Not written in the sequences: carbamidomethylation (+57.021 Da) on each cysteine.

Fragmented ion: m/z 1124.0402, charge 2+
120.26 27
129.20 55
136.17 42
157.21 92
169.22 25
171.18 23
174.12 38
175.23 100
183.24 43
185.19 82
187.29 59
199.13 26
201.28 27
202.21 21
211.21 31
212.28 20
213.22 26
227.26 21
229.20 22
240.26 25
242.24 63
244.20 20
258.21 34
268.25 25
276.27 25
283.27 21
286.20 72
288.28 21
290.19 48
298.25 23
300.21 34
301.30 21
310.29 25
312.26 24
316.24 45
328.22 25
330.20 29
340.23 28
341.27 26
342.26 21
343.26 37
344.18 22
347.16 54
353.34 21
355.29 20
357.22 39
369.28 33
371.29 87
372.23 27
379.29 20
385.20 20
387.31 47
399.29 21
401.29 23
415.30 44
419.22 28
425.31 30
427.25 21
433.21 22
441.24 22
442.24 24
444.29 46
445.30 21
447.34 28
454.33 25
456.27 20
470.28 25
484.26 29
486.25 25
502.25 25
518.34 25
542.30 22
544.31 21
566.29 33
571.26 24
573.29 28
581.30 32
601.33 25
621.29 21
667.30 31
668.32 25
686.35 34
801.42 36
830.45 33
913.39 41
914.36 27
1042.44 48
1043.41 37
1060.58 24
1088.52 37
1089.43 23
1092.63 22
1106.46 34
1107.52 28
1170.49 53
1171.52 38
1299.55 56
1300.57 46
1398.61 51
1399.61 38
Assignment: AIGEVTDVVEKEM[+15.9949]YTFEDR
Conf.: 90%
Competing matches: none
Modified residues: oxidation on M13
Elemental formula: C97H151N23O36S
Share of listed intensity explained: 29%
Cleavages seen: 12 of 18
Source protein: Histidine--tRNA ligase (hisS, P60908)
Protein's organism: Escherichia coli
Stretches of unproven order: A1-I2, T6-D7, V8-K11, E12-M13
Explained peaks: 175.23 (y1); 290.19 (y2); 419.22 (y3); 566.29 (y4); 667.30 (y5); 830.45 (y6); 1106.46 (y8); 185.19 (b2); 242.24 (b3); 371.29 (b4); 470.28 (b5); 686.35 (b7); 401.29 (y3-18); 353.34 (b4-18); 343.26 (a4); 442.24 (a5); 157.21 (a2 or y1-18); 1088.52 (y18^2+ or y8-18); 120.26 (immonium F); 136.17 (immonium Y); 372.23 (b4 iso1); 1107.52 (y8 iso1)

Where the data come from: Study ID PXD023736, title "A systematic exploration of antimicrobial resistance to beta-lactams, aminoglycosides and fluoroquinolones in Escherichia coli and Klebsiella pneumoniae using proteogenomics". Taxon: Escherichia coli. Proteolytic enzyme: trypsin. Instrument: Orbitrap Fusion Lumos, HCD. MS2 resolution: low (0.5 m/z tolerance).